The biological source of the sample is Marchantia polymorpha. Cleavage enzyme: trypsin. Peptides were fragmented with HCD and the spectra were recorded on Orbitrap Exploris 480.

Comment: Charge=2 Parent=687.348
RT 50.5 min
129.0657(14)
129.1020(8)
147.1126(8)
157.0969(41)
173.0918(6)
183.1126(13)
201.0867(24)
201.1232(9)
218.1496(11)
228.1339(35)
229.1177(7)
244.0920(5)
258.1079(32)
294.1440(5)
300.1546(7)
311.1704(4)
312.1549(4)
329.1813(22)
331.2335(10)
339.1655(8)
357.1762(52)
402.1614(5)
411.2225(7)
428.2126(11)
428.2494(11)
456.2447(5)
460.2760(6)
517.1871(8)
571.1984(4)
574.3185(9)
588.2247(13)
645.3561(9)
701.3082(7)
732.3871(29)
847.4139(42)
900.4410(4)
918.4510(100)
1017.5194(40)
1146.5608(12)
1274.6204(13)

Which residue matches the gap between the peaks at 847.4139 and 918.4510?
The distance between the peaks is 71.0371, which fits the residue mass of alanine (A), 71.0371.

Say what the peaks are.
147.1126 = y(1) +K; 218.1496 = y(2) +A; 331.2335 = y(3) +I; 460.2760 = y(4) +E; 574.3185 = y(5) +N; 645.3561 = y(6) +A; 732.3871 = y(7) +S; 847.4139 = y(8) +D; 918.4510 = y(9) +A; 1017.5194 = y(10) +V; 1146.5608 = y(11) +E; 1274.6204 = y(13) +GA; 157.0969 = b(2) +VG; 228.1339 = b(3) +A; 357.1762 = b(4) +E; 456.2447 = b(5) +V; 201.1232 = y(2)-NH3; 900.4410 = y(9)-H2O; 339.1655 = b(4)-H2O; 129.1020 = a(2); 329.1813 = a(4); 428.2494 = a(5); 129.0657 = internal-GA; 173.0918 = internal-AE-CO; 201.0867 = internal-AE; 229.1177 = internal-EV; 244.0920 = internal-NE; 258.1079 = internal-GAE; 300.1546 = internal-AEV; 402.1614 = internal-SANE; 428.2126 = internal-ANEI

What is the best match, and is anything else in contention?
- VGAEVADSANEIAK - very high, 99%

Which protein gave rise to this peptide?
Uncharacterized protein (AXG93_773s1860, A0A176WCI0), residues 49 to 62.

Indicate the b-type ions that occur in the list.
b2, b3, b4 and b5.

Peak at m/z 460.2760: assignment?
m/z 460.2760 is labelled y(4), which refers to the last 4 residues (EIAK), charge 1+.

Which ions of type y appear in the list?
y1, y2, y3, y4, y5, y6, y7, y8, y9, y10, y11 and y13.